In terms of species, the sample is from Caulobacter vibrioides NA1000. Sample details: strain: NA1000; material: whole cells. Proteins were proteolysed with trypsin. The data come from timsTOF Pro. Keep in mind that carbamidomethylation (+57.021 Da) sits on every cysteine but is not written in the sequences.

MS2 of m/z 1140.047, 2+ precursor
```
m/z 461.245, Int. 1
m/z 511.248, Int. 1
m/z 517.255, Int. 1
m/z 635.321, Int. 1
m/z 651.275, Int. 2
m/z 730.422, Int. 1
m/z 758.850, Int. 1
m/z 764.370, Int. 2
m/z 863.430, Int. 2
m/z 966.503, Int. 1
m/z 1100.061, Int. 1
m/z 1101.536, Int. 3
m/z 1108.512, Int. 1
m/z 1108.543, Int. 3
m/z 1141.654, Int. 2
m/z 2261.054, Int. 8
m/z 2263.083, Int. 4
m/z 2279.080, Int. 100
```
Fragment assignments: 461.245 (y5); 730.422 (y8 +GVL); 1101.536 (y11 +HSM(ox)); 651.275 (b6); 764.370 (b7 +L); 863.430 (b8 +V); 2279.080 (prec)
Sequences that fit: {"EMGGYLLVDEAHSM(ox)GVLGATGR": "high, 90%"}
Elemental formula: C96H155N27O33S2
Calculated mass: 2278.0722 Da
Share of listed intensity explained: 81%
Bond coverage: 6 of 21
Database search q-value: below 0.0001
From protein: Serine palmitoyltransferase (spt, A0A0H3C7E9)
Protein positions: 202-223
Organism: Caulobacter vibrioides
Measured neutral mass: 2278.079 Da
Stretches of unproven order: E1-L6, D9-A11, H12-M14, G15-L17, G18-R22